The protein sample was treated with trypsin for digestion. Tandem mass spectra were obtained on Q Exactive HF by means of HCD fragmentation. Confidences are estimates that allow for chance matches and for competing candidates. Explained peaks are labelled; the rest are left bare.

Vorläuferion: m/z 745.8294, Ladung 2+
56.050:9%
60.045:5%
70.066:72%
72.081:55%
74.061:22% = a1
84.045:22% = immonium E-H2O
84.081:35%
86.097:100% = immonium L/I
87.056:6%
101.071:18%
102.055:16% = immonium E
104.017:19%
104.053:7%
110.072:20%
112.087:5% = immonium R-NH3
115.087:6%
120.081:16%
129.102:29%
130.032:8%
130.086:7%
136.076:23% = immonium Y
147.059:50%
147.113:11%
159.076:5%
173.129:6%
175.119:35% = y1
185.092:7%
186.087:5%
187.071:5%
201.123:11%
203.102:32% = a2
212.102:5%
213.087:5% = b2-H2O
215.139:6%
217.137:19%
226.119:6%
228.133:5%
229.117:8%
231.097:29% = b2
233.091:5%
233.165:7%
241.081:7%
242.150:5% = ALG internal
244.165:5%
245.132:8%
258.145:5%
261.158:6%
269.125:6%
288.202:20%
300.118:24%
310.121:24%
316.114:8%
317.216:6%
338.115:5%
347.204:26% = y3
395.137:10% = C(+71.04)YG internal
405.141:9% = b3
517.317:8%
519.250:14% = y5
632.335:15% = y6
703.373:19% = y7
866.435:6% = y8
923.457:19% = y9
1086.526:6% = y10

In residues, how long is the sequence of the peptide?
Length: 13 residues.

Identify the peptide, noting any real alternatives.
TEC(+71.04)YGYALGDATR (confident, 99%)

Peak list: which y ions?
y1, y3, y5, y6, y7, y8, y9 and y10.